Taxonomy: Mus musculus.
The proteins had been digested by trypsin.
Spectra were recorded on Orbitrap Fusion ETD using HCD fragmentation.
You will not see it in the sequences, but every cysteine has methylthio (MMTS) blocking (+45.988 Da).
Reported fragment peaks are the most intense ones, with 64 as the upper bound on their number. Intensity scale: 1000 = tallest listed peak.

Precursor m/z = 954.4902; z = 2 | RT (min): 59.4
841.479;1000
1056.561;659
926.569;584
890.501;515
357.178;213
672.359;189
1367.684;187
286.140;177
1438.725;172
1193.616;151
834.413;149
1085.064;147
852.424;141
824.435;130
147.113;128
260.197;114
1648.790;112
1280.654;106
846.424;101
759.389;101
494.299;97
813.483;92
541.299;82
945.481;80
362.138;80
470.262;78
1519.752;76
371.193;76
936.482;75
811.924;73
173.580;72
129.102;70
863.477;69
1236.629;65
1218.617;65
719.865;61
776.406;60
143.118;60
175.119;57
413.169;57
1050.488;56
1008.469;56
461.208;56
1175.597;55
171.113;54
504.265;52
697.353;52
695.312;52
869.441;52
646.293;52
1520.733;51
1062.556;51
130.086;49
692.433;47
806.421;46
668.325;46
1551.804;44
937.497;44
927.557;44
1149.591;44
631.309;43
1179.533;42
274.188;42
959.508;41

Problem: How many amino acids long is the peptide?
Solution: 19 amino acid residues.

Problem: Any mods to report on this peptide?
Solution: None.

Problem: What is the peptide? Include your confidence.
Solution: AVDALASSHPLSSPADEIK
Reliability: 99%

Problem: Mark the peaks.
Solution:
y1 147.113
y2 260.197
y4 504.265
y6 672.359
y7 759.389
y8 846.424
y9 959.508
y10 1056.561
y11 1193.616
y12 1280.654
y13 1367.684
y14 1438.725
y14++ 719.865
y15 1551.804
y15++ 776.406
y16++ 811.924
y17++ 869.441
b2 171.113
b3 286.140
b4 357.178
b5 470.262
b6 541.299
b9 852.424
b11 1062.556
b12 1149.591
b13 1236.629
b16 1519.752
b17 1648.790
y1-H2O 129.102
y1-NH3 130.086
b8-H2O 697.353
b9-H2O 834.413
b13-H2O 1218.617
a2 143.118
precursor-H2O++ 945.481
internal-DALA 371.193
internal-PADE 413.169

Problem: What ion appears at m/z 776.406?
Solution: The ion at m/z 776.406 is y15++, corresponding to the last 15 residues (LASSHPLSSPADEIK), charge 2+.

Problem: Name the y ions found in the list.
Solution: y1, y2, y4, y6, y7, y8, y9, y10, y11, y12, y13, y14, y15, y16 and y17.